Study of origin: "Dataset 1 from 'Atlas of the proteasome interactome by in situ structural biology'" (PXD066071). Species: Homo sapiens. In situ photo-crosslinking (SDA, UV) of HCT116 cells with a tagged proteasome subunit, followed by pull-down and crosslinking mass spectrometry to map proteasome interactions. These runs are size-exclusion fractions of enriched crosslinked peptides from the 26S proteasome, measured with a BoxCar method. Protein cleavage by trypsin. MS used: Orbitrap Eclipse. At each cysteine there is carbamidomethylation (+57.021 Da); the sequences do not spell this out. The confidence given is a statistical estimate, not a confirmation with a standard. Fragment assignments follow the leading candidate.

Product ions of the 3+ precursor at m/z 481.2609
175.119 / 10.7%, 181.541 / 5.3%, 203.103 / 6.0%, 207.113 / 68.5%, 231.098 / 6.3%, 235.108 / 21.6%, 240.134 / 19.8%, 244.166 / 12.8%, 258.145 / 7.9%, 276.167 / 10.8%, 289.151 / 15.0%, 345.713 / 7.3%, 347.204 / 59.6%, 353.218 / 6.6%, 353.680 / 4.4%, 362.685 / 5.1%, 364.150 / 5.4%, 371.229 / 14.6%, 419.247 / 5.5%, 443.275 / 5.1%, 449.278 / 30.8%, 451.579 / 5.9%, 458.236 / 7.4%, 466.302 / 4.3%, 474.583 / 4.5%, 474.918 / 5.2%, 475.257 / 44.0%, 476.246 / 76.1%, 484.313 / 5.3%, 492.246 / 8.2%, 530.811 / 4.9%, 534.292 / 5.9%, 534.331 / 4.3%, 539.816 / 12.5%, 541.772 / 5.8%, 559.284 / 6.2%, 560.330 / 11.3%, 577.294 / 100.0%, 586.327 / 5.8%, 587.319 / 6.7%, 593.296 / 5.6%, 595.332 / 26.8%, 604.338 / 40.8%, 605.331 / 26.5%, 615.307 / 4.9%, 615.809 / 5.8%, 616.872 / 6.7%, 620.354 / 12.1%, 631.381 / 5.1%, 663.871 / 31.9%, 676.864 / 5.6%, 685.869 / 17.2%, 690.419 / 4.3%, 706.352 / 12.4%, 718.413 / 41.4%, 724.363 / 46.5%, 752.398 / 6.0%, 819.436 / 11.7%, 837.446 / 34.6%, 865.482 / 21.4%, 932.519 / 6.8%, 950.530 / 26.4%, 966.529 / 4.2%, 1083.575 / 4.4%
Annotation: y1 (175.119), y2 (276.167), y3 (347.204), y4 (476.246), y5 (577.294), y5++ (289.151), y6 (724.363), y6++ (362.685), y7 (837.446), y8 (950.530), y9++ (539.816), y10++ (604.338), y11++ (685.869), b2 (235.108), b3 (364.150), b4 (492.246), b5 (605.331), b6 (718.413), b7 (865.482), b8 (966.529), y4-H2O (458.236), y5-H2O (559.284), y6-H2O (706.352), y6-H2O++ (353.680), y7-H2O (819.436), y8-H2O (932.519), y9-H2O++ (530.811), y10-H2O++ (595.332), y11-H2O++ (676.864), b5-H2O (587.319), a2 (207.113), a6 (690.419), p-H2O+++ (475.257), TE-CO internal (203.103), TE internal (231.098), EK-H2O internal (240.134), EK internal (258.145), EKI-H2O internal (353.218), EKI internal (371.229), EKIL internal (484.313), YEKI internal (534.292)
Best candidate: AYEKILFTEATR
Est. probability: 0.99
Monoisotopic mass: 1440.7613 Da
Mass error: -0.3 ppm
Bond coverage: 11 of 11
Protein: 26S proteasome non-ATPase regulatory subunit 8 (PSMD8, P48556)
Protein positions: 278-289
Stretches of unproven order: none